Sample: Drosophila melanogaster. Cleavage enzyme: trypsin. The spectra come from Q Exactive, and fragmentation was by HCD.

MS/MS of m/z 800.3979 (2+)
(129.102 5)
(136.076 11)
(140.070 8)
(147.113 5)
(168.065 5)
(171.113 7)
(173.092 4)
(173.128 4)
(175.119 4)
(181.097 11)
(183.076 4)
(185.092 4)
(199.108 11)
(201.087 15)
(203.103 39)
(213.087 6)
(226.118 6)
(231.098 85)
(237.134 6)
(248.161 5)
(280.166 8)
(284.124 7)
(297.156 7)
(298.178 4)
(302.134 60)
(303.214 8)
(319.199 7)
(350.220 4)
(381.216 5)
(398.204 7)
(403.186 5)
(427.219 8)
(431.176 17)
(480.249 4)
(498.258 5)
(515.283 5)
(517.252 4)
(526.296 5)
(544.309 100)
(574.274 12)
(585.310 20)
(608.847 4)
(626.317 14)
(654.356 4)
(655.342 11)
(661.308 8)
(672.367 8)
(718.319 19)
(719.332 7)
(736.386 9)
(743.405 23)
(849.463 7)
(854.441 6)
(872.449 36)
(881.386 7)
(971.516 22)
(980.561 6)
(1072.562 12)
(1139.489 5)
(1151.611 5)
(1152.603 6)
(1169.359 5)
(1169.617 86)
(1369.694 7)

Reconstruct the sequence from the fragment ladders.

The neutral mass calculated from the precursor m/z 800.3979 and charge 2+ is 1598.781 Da.

The y ions, taken from the C-terminus, build up from water plus a proton (19.018):
y1 147.113: +128.095 = K
y2 248.161: +101.048 = T
y3 319.199: +71.038 = A
y5 544.309: +225.110 = possibly P + Q
y6 672.367: +128.058 = Q
y7 743.405: +71.038 = A
y8 872.449: +129.044 = E
y9 971.516: +99.067 = V
y10 1072.562: +101.046 = T
y11 1169.617: +97.055 = P
y13 1369.694: +200.077 = possibly A + E, or C + P
Step from the final y ion to the whole peptide (MH+): 230.09 = possibly E + T, or M + V

Starting from a proton (1.007), the b series reads from the N-terminus:
b2 231.098: +230.091 = possibly E + T, or M + V
b3 302.134: +71.036 = A
b4 431.176: +129.042 = E

That gives {230.091}AEPTVEAQ{225.110}ATK; these steps do not settle the rest.

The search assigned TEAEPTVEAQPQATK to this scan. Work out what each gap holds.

- TE: calculated 230.090, observed 230.091
- PQ: calculated 225.111, observed 225.110
Calculated mass 1598.779 Da; observed 1598.781 Da.

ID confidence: confident, 99%
Fragment ions:
129.102 → y1-H2O
147.113 → y1
171.113 → internal PT-CO
173.092 → internal AT
181.097 → internal PT-H2O
183.076 → internal EA-H2O
199.108 → internal PT
201.087 → internal EA
203.103 → a2
213.087 → b2-H2O
226.118 → internal QP
231.098 → b2
248.161 → y2
280.166 → internal PTV-H2O
284.124 → b3-H2O
297.156 → internal AQP
298.178 → internal PTV
302.134 → b3
319.199 → y3
398.204 → internal PQAT
427.219 → internal EPTV
431.176 → b4
498.258 → internal PTVEA
526.296 → y5-H2O
544.309 → y5
585.310 → y11++
626.317 → internal PTVEAQ
654.356 → y6-H2O
655.342 → y6-NH3
672.367 → y6
743.405 → y7
854.441 → y8-H2O
872.449 → y8
971.516 → y9
1072.562 → y10
1151.611 → y11-H2O
1169.617 → y11
1369.694 → y13